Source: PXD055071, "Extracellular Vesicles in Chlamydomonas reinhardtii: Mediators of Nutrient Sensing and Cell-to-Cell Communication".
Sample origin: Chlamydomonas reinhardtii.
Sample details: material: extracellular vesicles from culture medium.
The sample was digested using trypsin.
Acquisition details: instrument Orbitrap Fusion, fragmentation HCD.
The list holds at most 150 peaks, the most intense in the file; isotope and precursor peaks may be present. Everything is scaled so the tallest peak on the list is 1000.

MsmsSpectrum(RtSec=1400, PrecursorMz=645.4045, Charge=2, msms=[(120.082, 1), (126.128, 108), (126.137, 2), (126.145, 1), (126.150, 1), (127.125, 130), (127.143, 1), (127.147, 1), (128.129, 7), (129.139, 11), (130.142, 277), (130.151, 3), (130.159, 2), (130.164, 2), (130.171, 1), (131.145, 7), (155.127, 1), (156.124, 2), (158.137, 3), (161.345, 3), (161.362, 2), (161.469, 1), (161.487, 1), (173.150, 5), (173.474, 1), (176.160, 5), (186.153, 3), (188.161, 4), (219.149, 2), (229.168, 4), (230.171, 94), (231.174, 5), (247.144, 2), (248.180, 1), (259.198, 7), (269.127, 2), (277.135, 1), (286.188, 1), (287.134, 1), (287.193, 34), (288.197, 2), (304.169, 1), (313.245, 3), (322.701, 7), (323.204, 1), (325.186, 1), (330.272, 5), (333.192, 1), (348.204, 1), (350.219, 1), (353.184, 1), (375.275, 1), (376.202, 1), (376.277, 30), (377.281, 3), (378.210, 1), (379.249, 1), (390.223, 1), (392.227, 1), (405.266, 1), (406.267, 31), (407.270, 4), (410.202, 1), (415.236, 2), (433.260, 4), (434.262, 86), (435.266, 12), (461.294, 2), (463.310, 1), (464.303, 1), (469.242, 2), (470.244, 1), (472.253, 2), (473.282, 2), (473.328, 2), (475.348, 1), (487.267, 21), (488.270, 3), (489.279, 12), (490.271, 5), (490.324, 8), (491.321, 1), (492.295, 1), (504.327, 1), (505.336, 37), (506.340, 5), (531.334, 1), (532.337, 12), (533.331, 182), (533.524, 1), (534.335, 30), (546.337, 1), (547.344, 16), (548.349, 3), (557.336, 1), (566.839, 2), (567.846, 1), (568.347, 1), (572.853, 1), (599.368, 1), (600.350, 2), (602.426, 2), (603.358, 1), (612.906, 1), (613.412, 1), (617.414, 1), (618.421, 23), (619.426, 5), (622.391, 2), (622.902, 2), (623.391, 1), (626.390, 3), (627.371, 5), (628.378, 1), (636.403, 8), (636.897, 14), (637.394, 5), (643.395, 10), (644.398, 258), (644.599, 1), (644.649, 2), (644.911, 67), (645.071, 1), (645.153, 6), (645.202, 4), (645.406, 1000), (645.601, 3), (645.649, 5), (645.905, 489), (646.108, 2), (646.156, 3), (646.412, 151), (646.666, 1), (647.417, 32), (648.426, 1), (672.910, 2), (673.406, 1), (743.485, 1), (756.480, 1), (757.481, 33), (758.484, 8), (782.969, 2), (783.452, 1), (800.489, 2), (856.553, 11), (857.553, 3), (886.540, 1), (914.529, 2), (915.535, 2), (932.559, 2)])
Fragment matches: y1 +K(tmt) (376.277) | y2 +N (490.324) | y3 +G (547.344) | y4^2+ +P (322.701) | y5 +I (757.481) | y6 +V (856.553) | b1 +(tmt)-G (287.193) | b2 +F (434.262) | b3 +V (533.331) | b6 +IPG (800.489) | b7 +N (914.529) | y4-H2O (626.390) | y4-NH3 (627.371) | a1 (259.198) | a2 (406.267) | a3 (505.336) | a7 (886.540) | parent-H2O^2+ (636.403) | parent-NH3^2+ (636.897) | parent^2+ (645.406) | FV-CO internal (219.149) | FV internal (247.144) | PGN internal (269.127) | F immonium (120.082) | cleaved tag (230.171) | reporter (126.128) | reporter (127.125) | reporter (128.129) | reporter (129.139) | reporter (130.142) | reporter (131.145) | cleaved tag iso1 (231.174) | b1 iso1 (288.197) | y4^2+ iso1 (323.204) | y1 iso1 (377.281) | a2 iso1 (407.270) | b2 iso1 (435.266) | a3 iso1 (506.340) | b3 iso1 (534.335) | y3 iso1 (548.349) | y4-NH3 iso1 (628.378) | parent-NH3^2+ iso1 (637.394) | parent^2+ iso1 (645.905) | parent^2+ iso2 (646.412) | y5 iso1 (758.484) | y6 iso1 (857.553) | b7 iso1 (915.535)
Ranked matches:
#1 (tmt)-GFVIPGNK(tmt), probability 0.99
PTMs: a TMT 6/10/11-plex tag on the N-terminus and a TMT 6/10/11-plex tag on K8
Elemental formula: C55[13C]8H102N12[15N]2O14
Theoretical neutral mass: 1288.7909 Da
Mass error: +2.7 ppm
Bond coverage: 7 of 7
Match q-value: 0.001
Species: Chlamydomonas reinhardtii